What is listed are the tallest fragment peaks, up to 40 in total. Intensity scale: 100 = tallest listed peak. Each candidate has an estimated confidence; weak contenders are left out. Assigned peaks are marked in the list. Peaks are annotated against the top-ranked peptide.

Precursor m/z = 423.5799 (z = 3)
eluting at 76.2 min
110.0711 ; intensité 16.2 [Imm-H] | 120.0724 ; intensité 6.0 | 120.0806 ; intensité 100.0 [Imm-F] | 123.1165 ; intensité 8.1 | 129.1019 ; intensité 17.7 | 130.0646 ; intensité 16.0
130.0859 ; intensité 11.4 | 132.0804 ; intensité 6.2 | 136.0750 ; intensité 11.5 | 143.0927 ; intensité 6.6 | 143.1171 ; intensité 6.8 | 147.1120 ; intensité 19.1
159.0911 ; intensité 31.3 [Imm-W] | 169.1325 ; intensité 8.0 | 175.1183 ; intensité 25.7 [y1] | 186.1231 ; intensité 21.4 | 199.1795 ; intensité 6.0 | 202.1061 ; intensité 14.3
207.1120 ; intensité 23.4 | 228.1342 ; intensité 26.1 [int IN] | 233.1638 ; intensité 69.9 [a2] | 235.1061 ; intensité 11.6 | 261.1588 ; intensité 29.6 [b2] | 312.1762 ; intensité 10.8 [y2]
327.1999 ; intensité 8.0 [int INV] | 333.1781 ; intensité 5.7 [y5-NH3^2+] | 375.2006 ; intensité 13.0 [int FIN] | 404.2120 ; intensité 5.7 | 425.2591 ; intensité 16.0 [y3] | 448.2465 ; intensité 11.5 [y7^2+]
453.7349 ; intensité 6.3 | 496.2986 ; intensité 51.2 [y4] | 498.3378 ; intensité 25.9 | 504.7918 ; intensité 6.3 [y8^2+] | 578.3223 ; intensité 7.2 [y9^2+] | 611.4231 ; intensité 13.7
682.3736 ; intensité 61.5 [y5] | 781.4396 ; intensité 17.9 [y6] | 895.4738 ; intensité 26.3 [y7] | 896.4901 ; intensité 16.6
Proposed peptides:
#1 IFINVWAIHR: 99%
Modified residues: none
Precursor mass error: -0.9 ppm
Explained intensity: 67%
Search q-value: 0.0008
Neutral mass: 1267.718 Da

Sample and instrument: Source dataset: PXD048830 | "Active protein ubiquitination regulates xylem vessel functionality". Taxon: Arabidopsis thaliana. Sample conditions: material: seedling; treatment: dexamethasone (DEX); dose: 10 uM; time: 6 h; medium: Murashige and Skoog medium; extract: ubiquitin remnant (K-ε-GG) peptide immunoprecipitation. The proteins underwent trypsin digestion. Measured on Q Exactive Plus (HCD).